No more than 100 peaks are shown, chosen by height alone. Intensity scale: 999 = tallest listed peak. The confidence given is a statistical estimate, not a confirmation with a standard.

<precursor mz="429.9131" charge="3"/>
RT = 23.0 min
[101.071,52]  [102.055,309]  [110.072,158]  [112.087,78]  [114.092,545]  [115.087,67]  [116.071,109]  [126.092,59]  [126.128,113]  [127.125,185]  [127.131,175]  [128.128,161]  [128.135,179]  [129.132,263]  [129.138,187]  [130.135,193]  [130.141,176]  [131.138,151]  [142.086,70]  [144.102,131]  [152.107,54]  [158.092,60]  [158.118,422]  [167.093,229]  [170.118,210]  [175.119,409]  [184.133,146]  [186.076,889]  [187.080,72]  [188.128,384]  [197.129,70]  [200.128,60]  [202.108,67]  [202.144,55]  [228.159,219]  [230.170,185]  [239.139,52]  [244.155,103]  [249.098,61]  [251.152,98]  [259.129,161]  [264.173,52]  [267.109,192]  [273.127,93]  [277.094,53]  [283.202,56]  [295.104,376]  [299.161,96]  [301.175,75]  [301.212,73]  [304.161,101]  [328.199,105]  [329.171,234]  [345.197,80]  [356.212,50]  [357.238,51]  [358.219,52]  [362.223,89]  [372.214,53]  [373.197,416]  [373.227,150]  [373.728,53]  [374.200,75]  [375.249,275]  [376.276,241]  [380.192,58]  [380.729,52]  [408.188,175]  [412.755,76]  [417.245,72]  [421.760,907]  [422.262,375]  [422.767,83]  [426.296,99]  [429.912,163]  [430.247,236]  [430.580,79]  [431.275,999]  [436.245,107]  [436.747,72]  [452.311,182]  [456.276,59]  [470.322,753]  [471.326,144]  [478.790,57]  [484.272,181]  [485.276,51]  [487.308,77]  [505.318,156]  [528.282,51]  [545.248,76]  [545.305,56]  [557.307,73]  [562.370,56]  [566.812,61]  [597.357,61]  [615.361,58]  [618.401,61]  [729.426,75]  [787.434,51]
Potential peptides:
#1 (+229.16)-DRLEQLER	probable, 90%
Formula: C51[13C]4H95N16[15N]O18
Calculated mass: 1286.7146 Da
Protein: Cyclin-dependent kinase 11B (Cdk11b, P24788)
Position in protein: 166-173
Protein's organism: Mus musculus
Measured neutral mass: 1286.717 Da
Residues the ladder does not order: L3-E4
What each peak is: {"101.071": "imm(Q)", "102.055": "imm(E)", "112.087": "imm(R-NH3)", "126.128": "tag reporter", "127.125": "tag reporter", "127.131": "tag reporter", "128.128": "tag reporter", "128.135": "tag reporter", "129.132": "tag reporter", "129.138": "tag reporter", "130.135": "tag reporter", "130.141": "tag reporter", "131.138": "tag reporter", "158.092": "y1-NH3", "175.119": "y1", "230.170": "cleaved tag", "251.152": "b2++", "304.161": "y2", "345.197": "b1", "372.214": "b4++", "417.245": "y3", "429.912": "precursor+++", "430.247": "precursor+++ isotope", "430.580": "precursor+++ 2nd isotope", "436.245": "b5++", "436.747": "b5++ isotope", "484.272": "b2-NH3", "485.276": "b2-NH3 isotope", "528.282": "y4-NH3", "545.305": "y4", "557.307": "b7++", "597.357": "b3-NH3", "787.434": "y6"}

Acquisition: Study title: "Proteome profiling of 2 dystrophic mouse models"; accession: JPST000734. Sample: Mus musculus. Sample conditions: strain: C57BL/6 background; material: tibialis anterior muscle; health: mixed: healthy and Duchenne muscular dystrophy models; multiplexed genotypes: wild type, mdx, mdx52 (3 mice each); fraction: IEF fraction 56. Proteins were cut into peptides with trypsin. Fragment spectra were generated by HCD and measured on Q Exactive.